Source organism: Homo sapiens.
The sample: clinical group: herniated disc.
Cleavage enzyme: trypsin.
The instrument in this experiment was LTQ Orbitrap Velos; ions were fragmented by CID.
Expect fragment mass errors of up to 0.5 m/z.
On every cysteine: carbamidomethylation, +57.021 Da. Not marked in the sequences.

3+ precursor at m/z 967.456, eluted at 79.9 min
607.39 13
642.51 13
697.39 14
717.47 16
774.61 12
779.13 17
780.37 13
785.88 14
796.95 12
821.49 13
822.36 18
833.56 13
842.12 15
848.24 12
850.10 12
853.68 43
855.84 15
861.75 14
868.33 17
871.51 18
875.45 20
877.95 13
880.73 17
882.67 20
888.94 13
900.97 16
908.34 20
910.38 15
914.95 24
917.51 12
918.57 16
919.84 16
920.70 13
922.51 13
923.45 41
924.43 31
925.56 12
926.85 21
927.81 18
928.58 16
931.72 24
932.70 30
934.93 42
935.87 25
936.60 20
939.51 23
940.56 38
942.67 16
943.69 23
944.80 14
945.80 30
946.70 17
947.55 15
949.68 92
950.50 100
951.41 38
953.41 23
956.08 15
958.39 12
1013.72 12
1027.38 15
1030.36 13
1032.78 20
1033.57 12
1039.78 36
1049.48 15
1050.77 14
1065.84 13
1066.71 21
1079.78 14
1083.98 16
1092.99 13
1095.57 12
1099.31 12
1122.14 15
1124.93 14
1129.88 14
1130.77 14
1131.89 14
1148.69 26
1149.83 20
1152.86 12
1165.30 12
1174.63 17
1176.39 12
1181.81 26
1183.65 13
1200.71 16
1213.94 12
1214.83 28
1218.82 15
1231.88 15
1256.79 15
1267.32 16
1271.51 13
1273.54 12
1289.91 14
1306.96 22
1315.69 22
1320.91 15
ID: unassigned